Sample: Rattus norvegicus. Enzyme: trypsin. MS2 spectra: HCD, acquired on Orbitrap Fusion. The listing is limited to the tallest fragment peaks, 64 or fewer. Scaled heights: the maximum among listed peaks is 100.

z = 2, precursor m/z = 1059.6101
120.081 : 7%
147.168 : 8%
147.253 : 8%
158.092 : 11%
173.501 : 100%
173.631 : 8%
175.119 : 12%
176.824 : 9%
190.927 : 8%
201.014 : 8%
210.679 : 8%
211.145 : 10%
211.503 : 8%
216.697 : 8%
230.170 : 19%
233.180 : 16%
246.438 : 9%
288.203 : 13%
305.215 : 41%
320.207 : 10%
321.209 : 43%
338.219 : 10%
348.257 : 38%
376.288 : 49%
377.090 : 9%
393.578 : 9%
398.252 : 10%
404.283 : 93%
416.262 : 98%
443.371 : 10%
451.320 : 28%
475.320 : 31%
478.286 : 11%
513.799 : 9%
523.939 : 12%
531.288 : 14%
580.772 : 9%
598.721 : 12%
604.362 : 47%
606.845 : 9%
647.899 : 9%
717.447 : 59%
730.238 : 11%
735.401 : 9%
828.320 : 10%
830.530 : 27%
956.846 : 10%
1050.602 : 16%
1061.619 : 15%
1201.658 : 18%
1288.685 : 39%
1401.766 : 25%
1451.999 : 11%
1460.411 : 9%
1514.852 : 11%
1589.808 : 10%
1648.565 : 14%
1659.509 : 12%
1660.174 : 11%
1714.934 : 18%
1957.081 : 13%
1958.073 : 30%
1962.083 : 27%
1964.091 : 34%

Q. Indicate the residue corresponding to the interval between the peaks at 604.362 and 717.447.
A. Spacing 113.085 -> leucine or isoleucine (L/I), residue mass 113.084.

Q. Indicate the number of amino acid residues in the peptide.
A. It contains 17 residues.

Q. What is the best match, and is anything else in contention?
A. [+304.2071]-VAELLSSGLQTAIDQIR (prob. 0.99)

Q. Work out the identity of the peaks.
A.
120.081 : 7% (?)
147.168 : 8% (?)
147.253 : 8% (?)
158.092 : 11% (y1-NH3)
173.501 : 100% (?)
173.631 : 8% (?)
175.119 : 12% (y1)
176.824 : 9% (?)
190.927 : 8% (?)
201.014 : 8% (?)
210.679 : 8% (?)
211.145 : 10% (?)
211.503 : 8% (?)
216.697 : 8% (?)
230.170 : 19% (?)
233.180 : 16% (?)
246.438 : 9% (?)
288.203 : 13% (y2)
305.215 : 41% (whole tag)
320.207 : 10% (?)
321.209 : 43% (?)
338.219 : 10% (?)
348.257 : 38% (?)
376.288 : 49% (a1)
377.090 : 9% (?)
393.578 : 9% (?)
398.252 : 10% (y3-H2O)
404.283 : 93% (b1)
416.262 : 98% (y3)
443.371 : 10% (?)
451.320 : 28% (?)
475.320 : 31% (b2)
478.286 : 11% (?)
513.799 : 9% (?)
523.939 : 12% (?)
531.288 : 14% (y4)
580.772 : 9% (?)
598.721 : 12% (?)
604.362 : 47% (b3)
606.845 : 9% (?)
647.899 : 9% (?)
717.447 : 59% (b4)
730.238 : 11% (?)
735.401 : 9% (?)
828.320 : 10% (?)
830.530 : 27% (b5)
956.846 : 10% (?)
1050.602 : 16% (precursor-H2O++)
1061.619 : 15% (b8)
1201.658 : 18% (y11)
1288.685 : 39% (y12)
1401.766 : 25% (y13)
1451.999 : 11% (?)
1460.411 : 9% (?)
1514.852 : 11% (y14)
1589.808 : 10% (?)
1648.565 : 14% (?)
1659.509 : 12% (?)
1660.174 : 11% (?)
1714.934 : 18% (y16)
1957.081 : 13% (?)
1958.073 : 30% (?)
1962.083 : 27% (?)
1964.091 : 34% (?)

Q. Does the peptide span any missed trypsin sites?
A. None were missed.

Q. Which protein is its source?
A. Serine/threonine-protein kinase (Ulk1, D3ZMG0), residues 913 to 929.

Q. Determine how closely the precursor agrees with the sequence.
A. Computed m/z 1059.6081, giving +1.9 ppm error.